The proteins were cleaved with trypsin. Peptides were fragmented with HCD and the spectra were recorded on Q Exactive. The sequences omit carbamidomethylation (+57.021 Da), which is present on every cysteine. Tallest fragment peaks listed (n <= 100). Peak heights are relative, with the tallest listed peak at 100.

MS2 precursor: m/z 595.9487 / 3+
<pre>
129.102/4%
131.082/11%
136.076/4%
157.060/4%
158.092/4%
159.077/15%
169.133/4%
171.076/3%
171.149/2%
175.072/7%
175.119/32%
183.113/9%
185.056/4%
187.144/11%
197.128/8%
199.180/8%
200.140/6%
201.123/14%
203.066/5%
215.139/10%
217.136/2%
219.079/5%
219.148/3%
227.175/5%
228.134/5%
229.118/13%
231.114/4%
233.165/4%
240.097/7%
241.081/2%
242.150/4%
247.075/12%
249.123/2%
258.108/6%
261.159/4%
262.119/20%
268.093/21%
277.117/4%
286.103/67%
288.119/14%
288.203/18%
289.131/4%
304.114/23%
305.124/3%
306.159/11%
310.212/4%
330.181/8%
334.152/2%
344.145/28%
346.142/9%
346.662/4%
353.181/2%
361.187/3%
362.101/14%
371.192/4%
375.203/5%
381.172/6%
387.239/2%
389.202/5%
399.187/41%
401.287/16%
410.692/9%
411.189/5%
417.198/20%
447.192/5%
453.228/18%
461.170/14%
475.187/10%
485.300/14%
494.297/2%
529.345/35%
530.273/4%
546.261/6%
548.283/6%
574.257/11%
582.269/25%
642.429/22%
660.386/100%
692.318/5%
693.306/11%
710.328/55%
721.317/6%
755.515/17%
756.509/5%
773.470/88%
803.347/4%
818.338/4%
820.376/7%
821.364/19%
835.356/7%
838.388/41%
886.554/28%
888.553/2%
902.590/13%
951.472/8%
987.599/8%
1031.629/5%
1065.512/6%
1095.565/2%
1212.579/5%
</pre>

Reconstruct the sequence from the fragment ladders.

Neutral mass 1784.824 Da (precursor m/z 595.9487, 3+).

Beginning at water plus a proton (19.018), read the y ions from the C-terminus:
y1 175.119: +156.101 = R
y2 306.159: +131.040 = M
y3 453.228: +147.069 = F
y4 582.269: +129.041 = E
y5 710.328: +128.059 = Q
y6 838.388: +128.060 = Q
y7 951.472: +113.084 = L/I
y8 1065.512: +114.040 = N
y9 1212.579: +147.067 = F
Taking the last y ion from MH+ leaves 573.25 = unidentified residues

b ladder, read from the N-terminal end, beginning with a proton (1.007):
b2 229.118: +228.111 = tentatively D + L/I, or E + V, or M + P, order unknown
b3 344.145: +115.027 = D
b4 475.187: +131.042 = M
b5 574.257: +99.070 = V
b6 721.317: +147.060 = F

Sequence with mass gaps: <228.111>DMVFNLQQEFMR. Any L could be I.

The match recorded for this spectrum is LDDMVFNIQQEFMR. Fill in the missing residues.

Gap 228.111 -> LD (228.111)
The peptide's calculated mass is 1784.823 Da.

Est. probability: 99%
Assignments:
158.09  y1-NH3
175.12  y1
201.12  a2
229.12  b2
289.13  y2-NH3
306.16  y2
344.15  b3
346.14  int(DMV)
346.66  y5-H2O++
361.19  int(VFN)
362.10  int(DDM)
375.20  int(FNI)
410.69  y6-H2O++
447.19  a4
453.23  y3
461.17  int(DDMV)
475.19  b4
546.26  a5
574.26  b5
582.27  y4
692.32  y5-H2O
693.31  y5-NH3
710.33  y5
721.32  b6
818.34  b7-NH3
820.38  y6-H2O
821.36  y6-NH3
838.39  y6
951.47  y7
1065.51  y8
1212.58  y9